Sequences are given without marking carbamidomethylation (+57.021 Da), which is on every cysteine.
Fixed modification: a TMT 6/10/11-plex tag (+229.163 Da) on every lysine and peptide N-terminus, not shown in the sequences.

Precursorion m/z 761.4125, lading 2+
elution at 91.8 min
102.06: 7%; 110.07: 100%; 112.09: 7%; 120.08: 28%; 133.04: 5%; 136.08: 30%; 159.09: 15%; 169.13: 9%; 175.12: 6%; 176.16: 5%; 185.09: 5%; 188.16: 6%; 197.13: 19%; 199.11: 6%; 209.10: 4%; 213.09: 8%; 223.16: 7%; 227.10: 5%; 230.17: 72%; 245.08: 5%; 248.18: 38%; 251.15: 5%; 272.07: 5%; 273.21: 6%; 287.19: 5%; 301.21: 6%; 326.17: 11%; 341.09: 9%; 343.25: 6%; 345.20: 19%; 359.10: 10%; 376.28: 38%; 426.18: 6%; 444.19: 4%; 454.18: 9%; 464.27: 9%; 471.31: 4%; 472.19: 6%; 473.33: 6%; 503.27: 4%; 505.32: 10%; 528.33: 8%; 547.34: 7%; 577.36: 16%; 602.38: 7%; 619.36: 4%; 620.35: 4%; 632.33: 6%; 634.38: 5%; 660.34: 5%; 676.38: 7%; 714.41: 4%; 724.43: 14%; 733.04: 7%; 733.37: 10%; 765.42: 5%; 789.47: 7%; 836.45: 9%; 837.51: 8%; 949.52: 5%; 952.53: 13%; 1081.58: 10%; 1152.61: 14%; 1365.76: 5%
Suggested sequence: AYIFIDEAHIT
Confidence: almost certain
Mods: only the fixed ones; Chemical formula: C69[13C]4H109N14[15N]O20; Monoisotopic mass: 1520.8078 Da; Error: +1.7 ppm; Bond coverage: 8 of 10; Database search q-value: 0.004; Taxon: Felis catus; Measured neutral mass: 1520.810 Da; Peptide ends: one end was not made by the enzyme; Order not shown by the fragments: H9-T11
Peak labels: y1-H2O+ (102.06), imm. H (110.07), imm. F (120.08), imm. Y (136.08), tag ion (230.17), a1+ (273.21), b1+ (301.21), b2+ (464.27), b3+ (577.36), b4+ (724.43), b5+ (837.51), b6+ (952.53), b7+ (1081.58), b8+ (1152.61)

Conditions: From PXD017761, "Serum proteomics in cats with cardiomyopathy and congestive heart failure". Derived from Felis catus. Sample conditions: material: serum. Protease used: trypsin. Data acquired on Q Exactive.